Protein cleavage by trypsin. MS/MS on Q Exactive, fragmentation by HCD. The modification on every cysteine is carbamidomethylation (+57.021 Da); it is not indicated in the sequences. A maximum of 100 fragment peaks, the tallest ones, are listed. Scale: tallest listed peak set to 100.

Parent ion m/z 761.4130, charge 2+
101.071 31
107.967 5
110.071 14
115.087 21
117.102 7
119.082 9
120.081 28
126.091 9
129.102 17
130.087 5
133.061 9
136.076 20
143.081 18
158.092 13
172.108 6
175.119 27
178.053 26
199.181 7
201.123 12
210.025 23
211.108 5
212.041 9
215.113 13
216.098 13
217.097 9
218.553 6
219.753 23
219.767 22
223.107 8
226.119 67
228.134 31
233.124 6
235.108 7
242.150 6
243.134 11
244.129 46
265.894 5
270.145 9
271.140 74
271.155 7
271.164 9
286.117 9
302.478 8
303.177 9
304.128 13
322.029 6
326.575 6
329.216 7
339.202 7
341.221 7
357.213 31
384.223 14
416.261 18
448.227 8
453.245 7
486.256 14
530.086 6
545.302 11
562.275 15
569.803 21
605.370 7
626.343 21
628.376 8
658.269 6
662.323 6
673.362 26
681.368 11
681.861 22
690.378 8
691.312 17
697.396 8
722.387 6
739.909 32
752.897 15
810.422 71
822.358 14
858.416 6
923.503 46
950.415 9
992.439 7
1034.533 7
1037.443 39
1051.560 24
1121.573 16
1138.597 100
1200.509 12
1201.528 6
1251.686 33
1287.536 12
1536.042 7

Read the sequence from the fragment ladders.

Converting the precursor at m/z 761.4130 (2+) to neutral mass gives 1520.811 Da.

y ladder, read from the C-terminal end, beginning with water plus a proton (19.018):
y1 175.119: +156.101 = R
y2 303.177: +128.058 = Q
y3 416.261: +113.084 = L/I
y4 545.302: +129.041 = E
y5 673.362: +128.060 = Q
y6 810.422: +137.060 = H
y7 923.503: +113.081 = L/I
y8 1051.560: +128.057 = Q
y9 1138.597: +87.037 = S
y10 1251.686: +113.089 = L/I
MH+ exceeds the last y ion by 270.13, corresponding to possibly N + R

b series | from N-terminus | start H+ (1.007):
b? 143.081: +142.074 = maybe A + A
b? 271.140: +128.059 = Q
b? 384.223: +113.083 = L/I

From these steps alone: [gap 142.074]QLSQLHQELQR. Any L could be I.

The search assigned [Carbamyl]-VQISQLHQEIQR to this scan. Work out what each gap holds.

The gap of 142.074 is [Carbamyl]-V, calculated 142.074.
Calculated mass 1520.806 Da; observed 1520.811 Da.

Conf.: 0.90
Peaks accounted for:
- 1138.60: y9
- 271.14: b2
- 810.42: y6
- 923.50: y7
- 1251.69: y10
- 101.07: imm Q
- 175.12: y1
- 673.36: y5
- 1051.56: y8
- 681.86: y11-NH3²⁺
- 115.09: a1
- 626.34: y10²⁺
- 569.80: y9²⁺
- 143.08: b1
- 416.26: y3
- 1121.57: y9-NH3
- 752.90: p-NH3²⁺
- 384.22: b3
- 110.07: imm H
- 158.09: y1-NH3
- 216.10: internal-SQ
- 201.12: internal-IS
- 243.13: internal-EI
- 681.37: y11-H2O²⁺
- 545.30: y4
- 303.18: y2
- 690.38: y11²⁺
- 1034.53: y8-NH3
- 453.25: b4-H2O
- 242.15: internal-QI